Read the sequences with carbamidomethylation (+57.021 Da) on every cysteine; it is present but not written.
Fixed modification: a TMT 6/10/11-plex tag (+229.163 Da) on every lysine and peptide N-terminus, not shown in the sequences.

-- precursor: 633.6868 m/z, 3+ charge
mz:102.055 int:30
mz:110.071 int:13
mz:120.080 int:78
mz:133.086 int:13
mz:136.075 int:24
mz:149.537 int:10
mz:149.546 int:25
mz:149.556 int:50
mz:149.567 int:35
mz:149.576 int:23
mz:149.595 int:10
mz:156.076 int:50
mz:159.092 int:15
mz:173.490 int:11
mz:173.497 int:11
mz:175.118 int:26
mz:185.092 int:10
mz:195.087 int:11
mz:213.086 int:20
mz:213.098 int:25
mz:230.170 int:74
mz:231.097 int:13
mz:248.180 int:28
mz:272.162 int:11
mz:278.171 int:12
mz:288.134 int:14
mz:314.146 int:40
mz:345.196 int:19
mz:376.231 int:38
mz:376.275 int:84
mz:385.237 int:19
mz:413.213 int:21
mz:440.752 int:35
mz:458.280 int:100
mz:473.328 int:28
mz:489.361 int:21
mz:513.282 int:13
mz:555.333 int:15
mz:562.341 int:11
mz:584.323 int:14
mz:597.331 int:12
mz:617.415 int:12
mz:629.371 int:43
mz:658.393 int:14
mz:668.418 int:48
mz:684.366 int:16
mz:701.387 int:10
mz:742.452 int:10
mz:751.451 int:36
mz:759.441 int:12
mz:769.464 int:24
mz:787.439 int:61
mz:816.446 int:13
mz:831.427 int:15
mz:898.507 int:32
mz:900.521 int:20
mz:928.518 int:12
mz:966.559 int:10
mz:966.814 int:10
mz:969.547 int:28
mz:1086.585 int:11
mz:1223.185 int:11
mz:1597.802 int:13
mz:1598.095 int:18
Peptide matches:
  DLPITEAVFSALVTGH (very strong, 99%)
Mods: only the fixed ones; Chemical formula: C84[13C]4H140N19[15N]O26; Theoretical neutral mass: 1898.0352 Da; Precursor error: +1.8 ppm; Backbone bonds with an ion: 14 of 15; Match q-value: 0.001; Measured neutral mass: 1898.039 Da; Specificity: one end was not made by the enzyme
Fragment ions: 102.055 Imm-E; 110.071 Imm-H; 120.080 Imm-F; 156.076 y1; 195.087 y2-H2O; 213.098 y2; 230.170 intact tag; 272.162 internal SAL; 314.146 y3; 345.196 b1; 413.213 y4; 458.280 b2; 555.333 b3; 597.331 y6; 668.418 b4; 684.366 y7; 751.451 b5-H2O; 769.464 b5; 831.427 y8; 898.507 b6; 969.547 b7

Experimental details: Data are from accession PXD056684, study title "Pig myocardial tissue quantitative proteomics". Sample from Sus scrofa domesticus. Conditions of this sample: strain: Large White; material: myocardial tissue. The proteins had been digested by trypsin. MS instrument: Orbitrap Fusion | fragmentation: HCD.